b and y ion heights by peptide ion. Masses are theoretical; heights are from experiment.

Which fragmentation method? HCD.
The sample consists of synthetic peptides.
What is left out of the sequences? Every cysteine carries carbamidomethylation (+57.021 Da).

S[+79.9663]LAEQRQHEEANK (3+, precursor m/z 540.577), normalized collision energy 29
147.113/8 y1
261.156/2 y2
281.090/3 b2
332.193/4 y3
352.127/3 b3
364.172/3 y6^2
461.235/4 y4
506.252/4 y8^2
570.281/20 y9^2
590.278/7 y5
634.803/54 y10^2
670.321/100 y11^2
726.863/15 y12^2

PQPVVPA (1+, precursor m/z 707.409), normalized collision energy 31
187.108/23 y2
226.119/100 b2
286.176/16 y3
323.171/11 b3
422.240/46 b4
482.297/19 y5
521.308/38 b5

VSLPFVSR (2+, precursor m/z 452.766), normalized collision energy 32
175.119/11 y1
187.108/13 b2
262.151/3 y2
303.174/32 y5^2
359.716/2 y6^2
361.219/12 y3
508.288/20 y4
605.341/100 y5
718.425/12 y6
805.457/19 y7